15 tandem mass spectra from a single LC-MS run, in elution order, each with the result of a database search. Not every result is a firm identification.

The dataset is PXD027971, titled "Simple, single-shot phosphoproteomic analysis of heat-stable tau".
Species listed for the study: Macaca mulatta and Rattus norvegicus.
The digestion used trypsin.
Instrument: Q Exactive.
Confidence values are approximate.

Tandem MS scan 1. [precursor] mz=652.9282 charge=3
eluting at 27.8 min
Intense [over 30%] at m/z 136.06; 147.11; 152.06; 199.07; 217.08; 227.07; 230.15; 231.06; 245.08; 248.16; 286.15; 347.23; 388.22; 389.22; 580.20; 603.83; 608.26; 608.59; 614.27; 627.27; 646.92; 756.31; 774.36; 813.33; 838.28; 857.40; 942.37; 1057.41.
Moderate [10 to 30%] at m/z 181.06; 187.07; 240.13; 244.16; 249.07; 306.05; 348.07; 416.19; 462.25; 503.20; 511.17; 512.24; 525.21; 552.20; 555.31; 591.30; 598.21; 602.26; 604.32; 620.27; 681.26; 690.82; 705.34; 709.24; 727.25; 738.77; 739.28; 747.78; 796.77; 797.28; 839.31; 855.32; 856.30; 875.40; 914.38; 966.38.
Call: EDTDHEEKTS(ph)NEDVTK
Est. probability: 0.90
Alternative assignments: EDTDHEEKT(ph)SNEDVTK (0.10)
Fragment matches (first sequence):
147.11 y1
217.08 a2
227.07 b2-18
230.15 y2-18
245.08 b2
248.16 y2
347.23 y3
462.25 y4
511.17 int. DHEE
580.20 b5-18
591.30 y5
598.21 b5
620.27 precursor-98^3+
646.92 precursor-18^3+
705.34 y6
709.24 b6-18
727.25 b6
774.36 y7-98
796.77 b13-18^2+
797.28 b13-17^2+
838.28 b7-18
855.32 b14^2+
856.30 b7
875.40 y8-98
914.38 y15^2+
966.38 b8-18
Likely also present: REPEDEGEDDD, charge 2, m/z 653.24; its peaks: y2 249.07, b2 286.15, b4 512.24, b5 627.27, b7 813.33, b8 942.37, b9 1057.41

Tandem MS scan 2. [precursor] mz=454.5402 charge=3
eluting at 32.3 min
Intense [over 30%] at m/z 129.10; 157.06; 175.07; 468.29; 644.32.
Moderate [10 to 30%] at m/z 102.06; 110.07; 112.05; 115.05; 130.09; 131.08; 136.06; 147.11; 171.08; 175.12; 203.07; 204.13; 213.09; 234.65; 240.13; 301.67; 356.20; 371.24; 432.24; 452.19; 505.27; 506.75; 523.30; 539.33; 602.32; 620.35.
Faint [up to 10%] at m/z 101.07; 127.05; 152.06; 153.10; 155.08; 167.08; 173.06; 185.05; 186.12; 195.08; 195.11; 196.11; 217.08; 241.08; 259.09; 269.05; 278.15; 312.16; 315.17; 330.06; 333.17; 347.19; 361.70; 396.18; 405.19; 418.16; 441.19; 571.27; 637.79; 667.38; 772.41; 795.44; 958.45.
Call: SDEEEKPDVEGK
Est. probability: 0.99
Fragment matches:
102.06 imm. E
129.10 y1-18
130.09 y1-17
147.11 y1
175.07 a2
185.05 b2-18
186.12 y2-18
203.07 b2
204.13 y2
315.17 y3-18
333.17 y3
432.24 y4
441.19 int. PDVE
506.75 y9-18^2+
571.27 y10-18^2+
637.79 y11^2+
644.32 y6
772.41 y7

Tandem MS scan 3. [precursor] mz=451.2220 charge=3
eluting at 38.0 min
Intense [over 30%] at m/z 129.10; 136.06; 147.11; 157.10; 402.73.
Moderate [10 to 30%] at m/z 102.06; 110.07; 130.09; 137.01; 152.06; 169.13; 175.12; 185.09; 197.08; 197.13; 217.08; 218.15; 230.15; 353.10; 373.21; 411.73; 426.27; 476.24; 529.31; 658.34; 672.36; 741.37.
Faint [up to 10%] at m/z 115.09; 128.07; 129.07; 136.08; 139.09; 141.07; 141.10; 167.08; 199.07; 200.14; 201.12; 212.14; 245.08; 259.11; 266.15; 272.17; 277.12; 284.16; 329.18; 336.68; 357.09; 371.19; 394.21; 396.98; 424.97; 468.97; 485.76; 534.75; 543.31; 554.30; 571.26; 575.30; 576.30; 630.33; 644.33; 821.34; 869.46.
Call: SPVTKS(ph)PVEEAK
Est. probability: 0.99
Fragment matches:
102.06 imm. E
129.10 y1-18
130.09 y1-17
147.11 y1
157.10 a2
167.08 b2-18
185.09 b2
200.14 y2-18
201.12 y2-17
218.15 y2
266.15 b3-18
284.16 b3
329.18 y3-18
336.68 y6^2+
371.19 y7-98^2+
426.27 int. PVTK
476.24 y4
485.76 y9-98^2+
534.75 y9^2+
575.30 y5
672.36 y6
741.37 y7-98
821.34 y7-18
869.46 y8-98

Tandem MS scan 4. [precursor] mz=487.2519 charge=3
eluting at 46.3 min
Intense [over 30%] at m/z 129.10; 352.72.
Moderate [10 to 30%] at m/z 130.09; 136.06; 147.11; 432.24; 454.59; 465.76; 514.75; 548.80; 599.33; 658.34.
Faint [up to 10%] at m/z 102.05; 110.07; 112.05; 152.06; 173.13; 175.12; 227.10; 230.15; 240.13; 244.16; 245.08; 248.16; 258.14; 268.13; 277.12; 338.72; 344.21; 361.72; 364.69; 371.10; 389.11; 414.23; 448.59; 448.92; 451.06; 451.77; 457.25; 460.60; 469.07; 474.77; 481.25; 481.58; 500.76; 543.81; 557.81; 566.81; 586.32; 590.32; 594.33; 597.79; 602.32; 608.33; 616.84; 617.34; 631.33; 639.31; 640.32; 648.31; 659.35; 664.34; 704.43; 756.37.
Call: KRRPPS(ph)PEPSTK
Est. probability: 0.90
Fragment matches:
102.05 imm. E
129.10 y1-18
130.09 y1-17
147.11 y1
227.10 int. PE
230.15 y2-18
248.16 y2
352.72 b6-98^2+
414.23 y4-18
432.24 y4
454.59 precursor-98^3+
465.76 b8-98^2+
481.25 precursor-18^3+
481.58 precursor-17^3+
514.75 b8^2+
557.81 b10-98^2+
597.79 b10-18^2+
608.33 b11-98^2+
617.34 y11-98^2+
640.32 y6-18
648.31 b11-18^2+
658.34 y6
704.43 b6-98

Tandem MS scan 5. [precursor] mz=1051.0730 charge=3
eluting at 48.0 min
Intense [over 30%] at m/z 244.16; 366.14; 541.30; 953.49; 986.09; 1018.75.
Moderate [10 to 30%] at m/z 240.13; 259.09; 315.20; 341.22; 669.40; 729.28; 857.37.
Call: GFEEEHKDS(ph)DDDS(ph)SDDEQEKKPEAPK
Est. probability: 0.20
Alternative assignments: GFEEEHKDS(ph)DDDSS(ph)DDEQEKKPEAPK (0.20); GFEEEHKDSDDDS(ph)S(ph)DDEQEKKPEAPK (0.20); something unlisted (0.40)
Fragment matches (first sequence):
244.16 y2
259.09 int. EE
315.20 y3
541.30 y5
669.40 y6
729.28 b6
857.37 b7

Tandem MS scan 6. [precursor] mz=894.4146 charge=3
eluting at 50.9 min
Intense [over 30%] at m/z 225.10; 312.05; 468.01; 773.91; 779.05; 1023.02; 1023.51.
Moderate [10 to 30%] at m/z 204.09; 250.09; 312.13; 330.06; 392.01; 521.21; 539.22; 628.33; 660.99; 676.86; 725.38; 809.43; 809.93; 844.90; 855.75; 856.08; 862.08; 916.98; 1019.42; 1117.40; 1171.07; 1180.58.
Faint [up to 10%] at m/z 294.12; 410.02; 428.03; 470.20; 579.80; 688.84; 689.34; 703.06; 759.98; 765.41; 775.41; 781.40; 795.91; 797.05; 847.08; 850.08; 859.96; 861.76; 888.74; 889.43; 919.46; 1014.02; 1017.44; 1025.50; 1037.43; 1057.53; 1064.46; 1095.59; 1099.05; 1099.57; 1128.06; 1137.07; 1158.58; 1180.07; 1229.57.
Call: SHSGTS(ph)PDNTAPPPPPPRPQPSHSR
Est. probability: 0.99
Fragment matches:
225.10 b2
294.12 b3-18
312.13 b3
470.20 b5
539.22 b6-98
579.80 y10^2+
628.33 y11^2+
676.86 y12^2+
725.38 y13^2+
765.41 y14-17^2+
773.91 y14^2+
809.43 y15^2+
809.93 y15^2+ 13C
859.96 y16^2+
861.76 precursor-98^3+
888.74 precursor-17^3+
916.98 y17^2+
1014.02 y19-18^2+
1023.02 y19^2+
1023.51 y19^2+ 13C
1037.43 b11-98
1057.53 y20-98^2+
1117.40 b11-18
1180.07 y23-98^2+
1180.58 y23-98^2+ 13C

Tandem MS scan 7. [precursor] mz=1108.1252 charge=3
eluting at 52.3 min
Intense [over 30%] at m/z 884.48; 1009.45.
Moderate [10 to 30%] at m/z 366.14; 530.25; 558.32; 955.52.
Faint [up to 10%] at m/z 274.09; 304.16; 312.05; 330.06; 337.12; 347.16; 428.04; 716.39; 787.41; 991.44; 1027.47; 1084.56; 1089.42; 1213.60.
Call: AKKPEEES(ph)ESSEEGS(ph)ESEEEAPAGTPSQVK
Est. probability: 0.05
Alternative assignments: AKKPEEESES(ph)SEEGS(ph)ESEEEAPAGTPSQVK (0.05); AKKPEEESESS(ph)EEGS(ph)ESEEEAPAGTPSQVK (0.05); AKKPEEES(ph)ESSEEGSES(ph)EEEAPAGTPSQVK (0.05); something unlisted (0.80)
Fragment matches (first sequence):
558.32 y5
716.39 y7
884.48 y9
955.52 y10
1084.56 y11
1213.60 y12

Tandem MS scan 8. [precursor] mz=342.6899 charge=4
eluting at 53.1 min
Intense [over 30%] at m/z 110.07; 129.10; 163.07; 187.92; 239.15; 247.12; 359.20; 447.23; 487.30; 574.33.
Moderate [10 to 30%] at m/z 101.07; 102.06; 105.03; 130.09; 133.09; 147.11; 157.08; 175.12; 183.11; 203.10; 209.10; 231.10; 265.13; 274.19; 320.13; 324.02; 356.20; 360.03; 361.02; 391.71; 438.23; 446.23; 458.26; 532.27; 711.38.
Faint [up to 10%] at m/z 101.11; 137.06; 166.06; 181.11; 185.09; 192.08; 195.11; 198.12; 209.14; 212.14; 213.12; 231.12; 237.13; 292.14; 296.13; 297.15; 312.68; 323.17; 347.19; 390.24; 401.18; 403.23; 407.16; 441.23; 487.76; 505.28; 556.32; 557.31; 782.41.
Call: KTEVQAHSPSRK
Est. probability: 0.99
Fragment matches:
101.07 imm. Q
101.11 a1
102.06 imm. E
110.07 imm. H
129.10 y1-18
130.09 y1-17
147.11 y1
212.14 b2-18
213.12 b2-17
296.13 int. AHS
347.19 y6-18^2+
356.20 y6^2+
390.24 y3
391.71 y7^2+
447.23 y8-17^2+
458.26 b4
487.30 y4
505.28 y9^2+
556.32 y5-18
574.33 y5
711.38 y6

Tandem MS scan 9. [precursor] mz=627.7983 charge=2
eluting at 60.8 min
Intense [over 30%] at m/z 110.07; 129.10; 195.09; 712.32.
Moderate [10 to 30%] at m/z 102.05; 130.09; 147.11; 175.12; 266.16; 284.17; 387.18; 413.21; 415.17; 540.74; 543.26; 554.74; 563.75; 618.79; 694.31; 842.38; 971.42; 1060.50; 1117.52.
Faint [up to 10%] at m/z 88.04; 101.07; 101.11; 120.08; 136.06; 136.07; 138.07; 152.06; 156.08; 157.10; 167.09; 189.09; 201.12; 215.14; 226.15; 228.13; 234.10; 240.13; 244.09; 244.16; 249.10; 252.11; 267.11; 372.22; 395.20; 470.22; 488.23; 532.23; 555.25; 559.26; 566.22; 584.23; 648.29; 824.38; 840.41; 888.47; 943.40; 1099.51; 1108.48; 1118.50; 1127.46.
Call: HGGYKPSDEHK
Est. probability: 0.99
Fragment matches:
88.04 imm. D
101.11 imm. K
102.05 imm. E
110.07 imm. H
129.10 y1-18
130.09 y1-17
136.07 imm. Y
147.11 y1
167.09 a2
195.09 b2
226.15 int. KP
234.10 b3-18
249.10 int. EH-18
252.11 b3
266.16 y2-18
267.11 int. EH
284.17 y2
387.18 a4
395.20 y3-18
413.21 y3
415.17 b4
543.26 b5
554.74 b10^2+
559.26 y10^2+
566.22 int. PSDEH
618.79 precursor-18^2+
694.31 y6-18
712.32 y6
824.38 b8-18
840.41 y7
842.38 b8
971.42 b9
1060.50 y9
1099.51 y10-18
1108.48 b10
1117.52 y10

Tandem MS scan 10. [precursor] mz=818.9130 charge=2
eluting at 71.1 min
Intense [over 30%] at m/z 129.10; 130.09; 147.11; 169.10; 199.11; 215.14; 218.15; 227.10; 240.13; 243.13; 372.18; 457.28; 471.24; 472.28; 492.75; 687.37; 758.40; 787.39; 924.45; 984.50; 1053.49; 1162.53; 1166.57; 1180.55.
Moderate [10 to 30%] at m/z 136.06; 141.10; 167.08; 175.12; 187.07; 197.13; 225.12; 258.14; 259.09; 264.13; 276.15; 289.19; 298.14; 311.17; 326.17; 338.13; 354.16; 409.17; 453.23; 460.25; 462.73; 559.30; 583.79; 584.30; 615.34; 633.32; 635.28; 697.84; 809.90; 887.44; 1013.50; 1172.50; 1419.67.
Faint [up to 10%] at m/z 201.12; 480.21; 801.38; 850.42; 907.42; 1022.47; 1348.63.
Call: EIEVLEHGDSAPAAAK
Est. probability: 0.99
Fragment matches:
129.10 y1-18
130.09 y1-17
141.10 int. AP-28
147.11 y1
169.10 int. AP
201.12 y2-17
215.14 a2
218.15 y2
225.12 b2-18
240.13 int. APA
243.13 b2
289.19 y3
311.17 int. APAA
354.16 b3-18
372.18 b3
453.23 b4-18
457.28 y5
462.73 y10^2+
471.24 b4
583.79 y12^2+
615.34 y7
633.32 y13^2+
697.84 y14^2+
787.39 y9
809.90 precursor-18^2+
850.42 b7
907.42 y10-17
924.45 y10
1022.47 b9
1053.49 y11
1162.53 b11-18
1166.57 y12
1180.55 b11
1348.63 b13
1419.67 b14

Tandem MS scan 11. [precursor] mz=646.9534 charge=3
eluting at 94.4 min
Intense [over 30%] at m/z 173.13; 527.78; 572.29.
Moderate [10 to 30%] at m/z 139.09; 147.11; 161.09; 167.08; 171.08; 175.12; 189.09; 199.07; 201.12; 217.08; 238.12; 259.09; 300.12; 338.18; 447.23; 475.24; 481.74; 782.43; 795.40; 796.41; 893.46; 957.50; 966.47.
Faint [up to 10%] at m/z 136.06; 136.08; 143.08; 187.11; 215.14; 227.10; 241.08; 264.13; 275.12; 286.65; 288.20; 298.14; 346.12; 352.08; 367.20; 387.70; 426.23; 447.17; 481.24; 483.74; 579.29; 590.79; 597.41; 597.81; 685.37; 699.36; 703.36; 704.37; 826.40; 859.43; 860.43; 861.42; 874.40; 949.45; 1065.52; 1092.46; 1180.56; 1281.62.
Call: TSEELTDVDS(ph)PLPHYR
Est. probability: 0.99
Fragment matches:
136.08 imm. Y
161.09 a2
171.08 b2-18
175.12 y1
189.09 b2
199.07 int. SE-18
215.14 int. LT
217.08 int. SE
241.08 int. EE-18
259.09 int. EE
286.65 y4^2+
300.12 b3-18
338.18 y2
346.12 int. SEE
426.23 y7-98^2+
447.17 b4
475.24 y3
483.74 y8-98^2+
572.29 y4
590.79 y10-98^2+
782.43 y6
966.47 y8-98
1180.56 y10-98
1281.62 y11-98

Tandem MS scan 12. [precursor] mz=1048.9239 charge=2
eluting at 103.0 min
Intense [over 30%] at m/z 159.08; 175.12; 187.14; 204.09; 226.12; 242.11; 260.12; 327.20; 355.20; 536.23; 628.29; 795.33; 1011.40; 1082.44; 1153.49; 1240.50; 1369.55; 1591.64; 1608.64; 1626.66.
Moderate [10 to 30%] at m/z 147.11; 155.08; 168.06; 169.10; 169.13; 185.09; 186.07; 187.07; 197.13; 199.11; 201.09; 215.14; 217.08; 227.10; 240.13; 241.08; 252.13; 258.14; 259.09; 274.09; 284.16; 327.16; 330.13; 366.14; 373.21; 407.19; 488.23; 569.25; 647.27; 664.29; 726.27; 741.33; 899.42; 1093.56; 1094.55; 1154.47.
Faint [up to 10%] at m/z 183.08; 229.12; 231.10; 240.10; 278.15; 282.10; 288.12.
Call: SATLSS(ph)TESAASEMQEEMK
Est. probability: 0.55
Alternative assignments: SATLS(ph)STESAASEMQEEMK (0.40)
Fragment matches (first sequence):
147.11 y1
159.08 b2
187.14 int. TL-28
197.13 int. TL-18
215.14 int. TL
217.08 int. ES
231.10 int. TE
241.08 int. EE-18
242.11 b3-18
259.09 int. EE
260.12 b3
278.15 y2
288.12 int. ESA
355.20 b4-18
373.21 b4
407.19 y3
536.23 y4
647.27 y5-17
664.29 y5
795.33 y6
1011.40 y8
1082.44 y9
1153.49 y10
1240.50 y11
1369.55 y12
1626.66 y15-98

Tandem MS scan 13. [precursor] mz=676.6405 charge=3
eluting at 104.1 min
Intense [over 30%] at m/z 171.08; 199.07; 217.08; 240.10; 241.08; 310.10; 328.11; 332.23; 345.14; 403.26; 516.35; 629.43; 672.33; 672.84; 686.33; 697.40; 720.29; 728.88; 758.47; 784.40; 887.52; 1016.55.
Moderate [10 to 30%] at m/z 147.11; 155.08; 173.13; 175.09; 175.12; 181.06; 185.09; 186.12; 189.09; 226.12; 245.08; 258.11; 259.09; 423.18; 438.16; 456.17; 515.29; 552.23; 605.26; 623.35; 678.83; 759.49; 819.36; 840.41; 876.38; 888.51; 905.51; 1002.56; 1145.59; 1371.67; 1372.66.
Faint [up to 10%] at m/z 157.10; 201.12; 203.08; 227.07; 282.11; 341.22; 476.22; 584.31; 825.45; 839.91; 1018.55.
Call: ESEQLS(ph)EEEEEILAGKK
Est. probability: 0.99
Fragment matches:
147.11 y1
186.12 int. GK
189.09 a2
199.07 b2-18
217.08 b2
240.10 int. EQ-18
241.08 int. EE-18
258.11 int. EQ
259.09 int. EE
328.11 b3-18
332.23 y3
345.14 int. SEQ
403.26 y4
456.17 b4-18
516.35 y5
629.43 y6
672.33 y12-98^2+
672.84 y12-98^2+ 13C
728.88 y13-98^2+
758.47 y7
887.52 y8
1016.55 y9
1145.59 y10

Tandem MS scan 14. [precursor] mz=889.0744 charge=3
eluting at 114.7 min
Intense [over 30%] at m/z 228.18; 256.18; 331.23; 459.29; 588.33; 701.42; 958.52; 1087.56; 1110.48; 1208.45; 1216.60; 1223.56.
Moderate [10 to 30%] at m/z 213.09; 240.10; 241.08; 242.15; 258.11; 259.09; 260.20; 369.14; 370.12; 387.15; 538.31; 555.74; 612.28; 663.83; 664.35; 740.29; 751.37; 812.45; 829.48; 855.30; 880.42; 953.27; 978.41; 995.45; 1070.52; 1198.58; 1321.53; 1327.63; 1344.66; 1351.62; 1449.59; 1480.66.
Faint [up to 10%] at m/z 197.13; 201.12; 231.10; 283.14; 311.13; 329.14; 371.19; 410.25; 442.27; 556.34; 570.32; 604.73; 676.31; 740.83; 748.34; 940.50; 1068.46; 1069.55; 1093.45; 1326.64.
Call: RVPGQGS(ph)SEDDLQEEEQIEQAIK
Est. probability: 0.75
Alternative assignments: RVPGQGSS(ph)EDDLQEEEQIEQAIK (0.25)
Fragment matches (first sequence):
197.13 int. VP
228.18 a2
231.10 int. EE-28
240.10 int. QE-18
241.08 int. EE-18
242.15 int. LQ
256.18 b2
258.11 int. QE
259.09 int. EE
260.20 y2
283.14 int. PGQ
311.13 int. EQA-18
329.14 int. EQA
331.23 y3
369.14 int. QEE-18
371.19 int. LQE
387.15 int. QEE
410.25 b4
442.27 y4-17
459.29 y4
538.31 b5
555.74 b11-98^2+
570.32 y5-18
588.33 y5
604.73 b11^2+
612.28 b12-98^2+
663.83 y11-18^2+
664.35 b7-98
676.31 b13-98^2+
701.42 y6
740.83 b14-98^2+
751.37 b8-98
812.45 y7-17
829.48 y7
880.42 b9-98
958.52 y8
978.41 b9
995.45 b10-98
1069.55 y9-18
1070.52 y9-17
1087.56 y9
1110.48 b11-98
1208.45 b11
1216.60 y10
1223.56 b12-98
1321.53 b12
1326.64 y11-18
1327.63 y11-17
1344.66 y11
1351.62 b13-98
1449.59 b13
1480.66 b14-98

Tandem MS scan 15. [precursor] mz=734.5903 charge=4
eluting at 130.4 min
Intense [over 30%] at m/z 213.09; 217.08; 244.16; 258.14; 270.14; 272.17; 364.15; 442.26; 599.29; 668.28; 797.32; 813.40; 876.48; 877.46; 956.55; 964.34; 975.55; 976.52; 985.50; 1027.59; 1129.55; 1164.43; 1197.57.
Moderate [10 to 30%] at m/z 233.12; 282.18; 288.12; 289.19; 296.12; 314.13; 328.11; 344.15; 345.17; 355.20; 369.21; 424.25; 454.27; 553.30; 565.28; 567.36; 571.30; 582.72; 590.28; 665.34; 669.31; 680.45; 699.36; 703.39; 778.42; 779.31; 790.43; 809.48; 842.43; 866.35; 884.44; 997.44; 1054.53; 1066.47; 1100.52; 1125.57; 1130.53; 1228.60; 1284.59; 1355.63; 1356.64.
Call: SLS(ph)PDDAESLSVLSVASPDTANQEPTPK
Est. probability: 0.80
Alternative assignments: S(ph)LSPDDAESLSVLSVASPDTANQEPTPK (0.15)
Fragment matches (first sequence):
213.09 int. PD
217.08 int. ES
244.16 y2
258.14 int. SVA
270.14 b3-98
288.12 int. AES
296.12 int. PDT-18
314.13 int. PDT
328.11 int. PDD
345.17 int. SVAS
355.20 int. VASP
424.25 y4-18
442.26 y4
553.30 y5-18
571.30 y5
590.28 y11-18^2+
599.29 y11^2+
668.28 b7-98
669.31 y13-18^2+
699.36 y6
797.32 b8-98
813.40 y7
877.46 y17^2+
884.44 y8
964.34 b9-18
985.50 y9
997.44 b10-98
1100.52 y10
1164.43 b11-18
1197.57 y11
1284.59 y12
1355.63 y13
1356.64 y13 13C